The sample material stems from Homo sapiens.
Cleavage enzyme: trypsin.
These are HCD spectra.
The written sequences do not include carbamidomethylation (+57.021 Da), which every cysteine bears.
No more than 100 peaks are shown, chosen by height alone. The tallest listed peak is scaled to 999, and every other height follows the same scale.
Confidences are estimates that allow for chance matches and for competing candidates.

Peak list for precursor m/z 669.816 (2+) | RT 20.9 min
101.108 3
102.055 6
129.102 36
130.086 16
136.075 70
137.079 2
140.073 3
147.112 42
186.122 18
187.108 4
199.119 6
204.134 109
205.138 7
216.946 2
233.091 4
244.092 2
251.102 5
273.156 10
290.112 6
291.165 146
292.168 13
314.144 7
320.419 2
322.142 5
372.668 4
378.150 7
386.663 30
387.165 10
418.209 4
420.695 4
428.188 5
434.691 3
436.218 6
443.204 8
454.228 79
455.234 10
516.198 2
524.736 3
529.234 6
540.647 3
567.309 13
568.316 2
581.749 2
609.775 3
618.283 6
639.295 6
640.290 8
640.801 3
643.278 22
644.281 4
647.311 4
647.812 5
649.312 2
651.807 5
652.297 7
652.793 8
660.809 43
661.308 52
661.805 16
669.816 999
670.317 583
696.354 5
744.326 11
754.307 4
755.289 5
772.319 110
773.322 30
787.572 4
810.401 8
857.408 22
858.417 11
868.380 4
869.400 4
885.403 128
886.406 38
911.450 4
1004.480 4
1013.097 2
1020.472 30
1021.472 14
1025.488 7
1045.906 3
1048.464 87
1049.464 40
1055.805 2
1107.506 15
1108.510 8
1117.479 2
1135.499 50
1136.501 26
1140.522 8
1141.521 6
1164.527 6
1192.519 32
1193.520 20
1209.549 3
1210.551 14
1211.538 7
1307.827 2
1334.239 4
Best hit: [Acetyl]-RDNTNEIYSGK [0.99]
Modified residues: acetylation on the N-terminus
Formula: C55H87N17O22
Calculated mass: 1337.6212 Da
Intensity explained: 96%
Backbone bonds with an ion: 10 of 10
From protein: Integrin beta-1 (ITGB1, P05556)
Precursor neutral mass: 1337.617 Da
Order not fixed by the main ion series: none
Annotated peaks: immonium K 101.108, immonium E 102.055, y(1)-H2O 129.102, y(1)-NH3 130.086, immonium Y 136.075, immonium Y isotope 137.079, y(1) 147.112, y(2)-H2O 186.122, y(2)-NH3 187.108, b(1) 199.119, y(2) 204.134, y(2) isotope 205.138, int. YS-H2O 233.091, int. NE 244.092, int. YS 251.102, y(3)-H2O 273.156, y(3) 291.165, y(3) isotope 292.168, b(2) 314.144, b(5)²⁺ 322.142, b(6)-NH3²⁺ 378.150, b(6)²⁺ 386.663, b(6)²⁺ isotope 387.165, b(3) 428.188, b(7)-NH3²⁺ 434.691, y(4)-H2O 436.218, b(7)²⁺ 443.204, y(4) 454.228, y(4) isotope 455.234, b(8)²⁺ 524.736, b(4) 529.234, y(5) 567.309, y(5) isotope 568.316, b(5) 643.278, b(5) isotope 644.281, precursor-H2O²⁺ 660.809, precursor-NH3²⁺ 661.308, precursor-NH3²⁺ isotope 661.805, precursor²⁺ 669.816, precursor²⁺ isotope 670.317, y(6) 696.354, a(6) 744.326, b(6)-H2O 754.307, b(6)-NH3 755.289, b(6) 772.319, b(6) isotope 773.322, y(7) 810.401, a(7) 857.408, a(7) isotope 858.417, b(7)-NH3 868.380, b(7) 885.403, b(7) isotope 886.406, y(8) 911.450, a(8) 1020.472, a(8) isotope 1021.472, y(9) 1025.488, b(8) 1048.464, b(8) isotope 1049.464, a(9) 1107.506, a(9) isotope 1108.510, b(9)-H2O 1117.479, b(9) 1135.499, b(9) isotope 1136.501, y(10) 1140.522, y(10) isotope 1141.521, a(10) 1164.527, b(10) 1192.519, b(10) isotope 1193.520